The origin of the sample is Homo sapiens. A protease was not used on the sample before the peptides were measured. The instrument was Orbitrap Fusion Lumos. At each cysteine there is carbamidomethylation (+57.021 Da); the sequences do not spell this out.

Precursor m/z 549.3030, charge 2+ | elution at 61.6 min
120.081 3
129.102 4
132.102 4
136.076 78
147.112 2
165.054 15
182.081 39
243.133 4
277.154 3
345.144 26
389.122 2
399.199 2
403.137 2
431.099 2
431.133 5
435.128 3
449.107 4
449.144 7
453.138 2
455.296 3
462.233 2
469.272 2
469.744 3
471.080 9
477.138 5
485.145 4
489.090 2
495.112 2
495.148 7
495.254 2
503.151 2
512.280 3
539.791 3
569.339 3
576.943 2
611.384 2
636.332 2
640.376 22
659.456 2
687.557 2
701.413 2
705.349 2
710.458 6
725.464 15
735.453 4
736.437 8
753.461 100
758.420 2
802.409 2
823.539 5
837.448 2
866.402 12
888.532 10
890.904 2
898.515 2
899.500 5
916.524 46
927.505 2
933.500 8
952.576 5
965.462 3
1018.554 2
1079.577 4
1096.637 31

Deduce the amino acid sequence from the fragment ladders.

For precursor m/z 549.3030 and charge 2+: neutral mass 1096.591 Da.

Stepping through the b ions from the N-terminus, beginning from a proton (1.007):
b(n) 455.296: +454.289 = residues not identified by this step
b(n) 569.339: +114.043 = a gap consistent with N, or G + G
b(n) 640.376: +71.037 = A
b(n) 753.461: +113.085 = L/I
b(n) 916.524: +163.063 = Y
Final b -> MH+ less water: 163.06 = Y

From these steps alone: <gap 454.289><gap 114.043>ALYY. L = Leu or Ile.

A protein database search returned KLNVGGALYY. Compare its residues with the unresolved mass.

- KLNV: calculated 454.290, observed 454.289
- GG: calculated 114.043, observed 114.043
Calculated mass 1096.592 Da; observed 1096.591 Da.

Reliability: 0.99
Assignments: 136.076: imm Y | 182.081: y1 | 277.154: internal LY | 345.144: y2 | 455.296: b4 | 569.339: b6 | 640.376: b7 | 725.464: a8 | 735.453: b8-H2O | 736.437: b8-NH3 | 753.461: b8 | 888.532: a9 | 898.515: b9-H2O | 899.500: b9-NH3 | 916.524: b9